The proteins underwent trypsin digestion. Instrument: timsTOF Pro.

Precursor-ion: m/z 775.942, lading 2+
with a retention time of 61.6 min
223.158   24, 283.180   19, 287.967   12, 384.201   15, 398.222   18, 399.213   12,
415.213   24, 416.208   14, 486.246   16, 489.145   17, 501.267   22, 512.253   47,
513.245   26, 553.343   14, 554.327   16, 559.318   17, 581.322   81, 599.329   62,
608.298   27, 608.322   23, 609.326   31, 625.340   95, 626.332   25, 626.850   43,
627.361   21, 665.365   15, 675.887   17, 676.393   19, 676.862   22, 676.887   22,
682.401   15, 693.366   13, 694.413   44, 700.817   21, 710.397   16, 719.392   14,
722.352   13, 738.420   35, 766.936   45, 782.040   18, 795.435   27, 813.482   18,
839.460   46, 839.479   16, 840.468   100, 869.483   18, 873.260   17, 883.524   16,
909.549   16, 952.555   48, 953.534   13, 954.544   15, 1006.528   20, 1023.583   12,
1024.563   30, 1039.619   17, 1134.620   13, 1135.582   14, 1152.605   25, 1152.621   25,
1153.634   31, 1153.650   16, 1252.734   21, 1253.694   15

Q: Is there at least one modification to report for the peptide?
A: Negative.

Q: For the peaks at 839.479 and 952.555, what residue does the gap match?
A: The gap comes to 113.076. The residue that fits is leucine or isoleucine (L/I), residue mass 113.084.

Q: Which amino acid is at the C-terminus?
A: Lysine, i.e. K.

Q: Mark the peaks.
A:
398.222  y3
512.253  y4
625.340  y5
738.420  y6
839.479  y7
952.555  y8
1023.583  y9
1152.621  y10
675.887  y12²⁺
719.392  y13²⁺
599.329  b6
813.482  b8
1039.619  b10
608.322  y5-NH3
1134.620  y10-H2O
1135.582  y10-NH3
710.397  y13-H2O²⁺
581.322  b6-H2O
694.413  b7-H2O
766.936  prec-H2O²⁺
415.213  int(SVVE)
676.393  y12²⁺ iso1
1153.634  y10 iso1

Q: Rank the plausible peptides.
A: ISVVEALTLLNNHK
Est. probability: 0.99

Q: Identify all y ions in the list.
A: y3, y4, y5, y6, y7, y8, y9, y10, y12 and y13.

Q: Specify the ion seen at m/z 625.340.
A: m/z 625.340 = y5; the last 5 residues (LNNHK), charge 1+.

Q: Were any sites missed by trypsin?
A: None present.